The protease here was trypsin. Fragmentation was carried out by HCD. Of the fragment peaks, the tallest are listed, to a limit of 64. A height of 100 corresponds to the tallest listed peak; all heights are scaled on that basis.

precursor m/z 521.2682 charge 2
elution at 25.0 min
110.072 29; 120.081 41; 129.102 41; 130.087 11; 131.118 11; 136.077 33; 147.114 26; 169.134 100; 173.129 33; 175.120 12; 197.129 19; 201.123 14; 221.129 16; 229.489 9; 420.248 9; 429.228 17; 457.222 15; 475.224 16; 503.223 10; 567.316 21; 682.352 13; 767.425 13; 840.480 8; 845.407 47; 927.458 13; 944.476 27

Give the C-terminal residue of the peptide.
K = lysine.

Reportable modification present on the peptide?
Negative.

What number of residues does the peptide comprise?
The peptide is 9 residues long.

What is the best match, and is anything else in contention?
PVYDFSSVK 99%

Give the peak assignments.
120.081 F immonium | 129.102 y(1)-18 | 130.087 y(1)-17 | 136.077 Y immonium | 147.114 y(1) | 169.134 a(2) | 197.129 b(2) | 420.248 y(4) | 475.224 b(4) | 567.316 y(5) | 845.407 y(7) | 927.458 y(8)-17 | 944.476 y(8)

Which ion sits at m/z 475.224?
At m/z 475.224: b(4), corresponding to the first 4 residues (PVYD), charge 1+.

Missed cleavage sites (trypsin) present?
None present.